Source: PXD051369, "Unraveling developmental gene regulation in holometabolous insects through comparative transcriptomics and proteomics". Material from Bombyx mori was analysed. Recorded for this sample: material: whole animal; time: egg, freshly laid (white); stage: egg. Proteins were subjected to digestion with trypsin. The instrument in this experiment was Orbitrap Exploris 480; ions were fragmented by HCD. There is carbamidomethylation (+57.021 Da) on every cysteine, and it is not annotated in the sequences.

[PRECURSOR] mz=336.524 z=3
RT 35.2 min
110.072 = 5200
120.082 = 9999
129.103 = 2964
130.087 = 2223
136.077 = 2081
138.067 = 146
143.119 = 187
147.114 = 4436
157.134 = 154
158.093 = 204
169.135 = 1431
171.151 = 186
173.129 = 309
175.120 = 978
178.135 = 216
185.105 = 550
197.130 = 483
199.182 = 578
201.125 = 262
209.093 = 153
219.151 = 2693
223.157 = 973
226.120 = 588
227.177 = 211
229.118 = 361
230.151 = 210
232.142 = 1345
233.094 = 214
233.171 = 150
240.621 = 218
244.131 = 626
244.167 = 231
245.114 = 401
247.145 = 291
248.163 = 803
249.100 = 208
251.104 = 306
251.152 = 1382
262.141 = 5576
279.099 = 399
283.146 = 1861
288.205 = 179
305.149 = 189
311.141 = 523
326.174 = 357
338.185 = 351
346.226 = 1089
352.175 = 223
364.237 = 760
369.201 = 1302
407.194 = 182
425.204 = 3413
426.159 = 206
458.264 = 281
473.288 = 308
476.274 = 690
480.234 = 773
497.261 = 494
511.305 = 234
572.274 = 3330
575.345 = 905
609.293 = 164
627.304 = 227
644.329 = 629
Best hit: HLLFQHGR - secure, 99%
Formula: C46H70N16O10
Intensity explained: 39%
Cleavages seen: 6 of 7
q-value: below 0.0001
Residues whose order the peaks leave open: H1-L2
Ions assigned: 110.07 imm. H, 120.08 imm. F, 158.09 y1-NH3, 175.12 y1, 185.11 y3++, 223.16 a2, 232.14 y2, 240.62 y4-NH3++, 251.15 b2, 346.23 b3-H2O, 352.18 y3-NH3, 364.24 b3, 369.20 y3, 480.23 y4-NH3, 497.26 y4, 511.31 b4, 627.30 y5-NH3, 644.33 y5